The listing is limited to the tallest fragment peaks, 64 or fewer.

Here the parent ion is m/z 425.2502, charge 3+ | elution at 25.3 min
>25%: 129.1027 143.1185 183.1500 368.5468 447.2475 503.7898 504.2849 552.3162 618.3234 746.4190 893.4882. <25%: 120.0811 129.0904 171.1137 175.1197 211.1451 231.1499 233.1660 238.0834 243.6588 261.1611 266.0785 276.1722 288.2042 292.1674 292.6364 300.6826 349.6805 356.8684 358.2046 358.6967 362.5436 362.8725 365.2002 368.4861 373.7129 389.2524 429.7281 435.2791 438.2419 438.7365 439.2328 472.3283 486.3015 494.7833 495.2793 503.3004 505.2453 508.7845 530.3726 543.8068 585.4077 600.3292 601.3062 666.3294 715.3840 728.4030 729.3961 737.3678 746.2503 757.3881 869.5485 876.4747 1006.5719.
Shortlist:
1) GIPIFKNDTLR | firm, 99%
Precursor error: +7.6 ppm
Matched intensity: 88%
Cleavages seen: 9 of 10
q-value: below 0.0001
Neutral mass: 1272.729 Da
Residues the ladder does not order: G1-I2
Assignments: Imm-F at 120.0811 | a2 at 143.1185 | b2 at 171.1137 | y1 at 175.1197 | int(IP-CO) at 183.1500 | int(IP) at 211.1451 | int(IF-CO) at 233.1660 | int(IF) at 261.1611 | int(FK) at 276.1722 | y2 at 288.2042 | y6-NH3 2+ at 365.2002 | y9 3+ at 368.5468 | y6 2+ at 373.7129 | y3 at 389.2524 | y7-H2O 2+ at 438.2419 | y7-NH3 2+ at 438.7365 | y7 2+ at 447.2475 | y8-H2O 2+ at 494.7833 | y8-NH3 2+ at 495.2793 | int(IFKN) at 503.3004 | y8 2+ at 503.7898 | y4 at 504.2849 | int(FKND) at 505.2453 | y9-NH3 2+ at 543.8068 | y9 2+ at 552.3162 | y5 at 618.3234 | int(PIFKND) at 715.3840 | y6-H2O at 728.4030 | y6-NH3 at 729.3961 | y6 at 746.4190 | y7 at 893.4882 | y8 at 1006.5719

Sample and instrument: The study covers Nitratidesulfovibrio vulgaris str. Hildenborough and Methanococcus maripaludis S2. Recorded for this sample: material: whole cells; medium: CCMA medium, anaerobic, 37 °C; time: stationary phase. The protease used was trypsin. Instrument = Orbitrap Exploris 480; fragmentation = HCD.